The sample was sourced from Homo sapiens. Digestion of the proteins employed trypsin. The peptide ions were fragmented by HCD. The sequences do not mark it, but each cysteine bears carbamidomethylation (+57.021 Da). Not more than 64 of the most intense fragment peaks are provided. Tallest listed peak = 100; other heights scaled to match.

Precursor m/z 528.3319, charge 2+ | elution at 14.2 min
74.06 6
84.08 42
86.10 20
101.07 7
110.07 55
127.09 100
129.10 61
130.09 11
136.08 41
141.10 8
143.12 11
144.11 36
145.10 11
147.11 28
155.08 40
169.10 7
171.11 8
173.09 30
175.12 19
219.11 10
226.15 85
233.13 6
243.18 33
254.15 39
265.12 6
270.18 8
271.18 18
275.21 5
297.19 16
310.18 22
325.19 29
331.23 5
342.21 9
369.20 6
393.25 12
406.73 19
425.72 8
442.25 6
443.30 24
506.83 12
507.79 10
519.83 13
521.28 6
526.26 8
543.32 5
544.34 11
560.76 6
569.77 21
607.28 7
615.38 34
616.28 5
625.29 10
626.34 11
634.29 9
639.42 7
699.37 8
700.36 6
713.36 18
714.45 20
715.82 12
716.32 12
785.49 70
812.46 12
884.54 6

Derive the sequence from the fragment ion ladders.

With a charge of 2+, the precursor at m/z 528.3319 amounts to 1054.649 Da as a neutral molecule.

The y ladder begins at 19.018 (water plus a proton) and is read from the C-terminus:
y1 147.11: +128.09 = K
y2 275.21: +128.10 = K
y4 443.30: +168.09 = maybe A + P; order not shown
y5 544.34: +101.04 = T
y6 615.38: +71.04 = A
y7 714.45: +99.07 = V
y8 785.49: +71.04 = A
Last y ion to MH+: 270.17 = an unassigned stretch

Take a proton (1.007) as the start and read the b series from the N-terminus:
b(n) 271.18: +270.17 = an unassigned stretch
b(n) 342.21: +71.03 = A

Combined: (270.17 Da)AVAT(168.09 Da)KK. These steps give only the mass of each gap.

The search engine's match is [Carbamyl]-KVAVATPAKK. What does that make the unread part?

[Carbamyl]-KV weighs 270.169, for the gap of 270.17.
PA weighs 168.090, for the gap of 168.09.
Total: 1054.650 Da calculated, 1054.649 Da from the precursor.

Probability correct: 99%
Fragment assignments:
74.06	immonium T
84.08	immonium K-17
129.10	y1-18
130.09	y1-17
144.11	a1
147.11	y1
243.18	a2
254.15	b2-17
270.18	internal VAV
271.18	b2
275.21	y2
297.19	internal PAK
325.19	b3-17
342.21	b3
393.25	y8^2
443.30	y4
519.83	p-17^2
544.34	y5
615.38	y6
714.45	y7
785.49	y8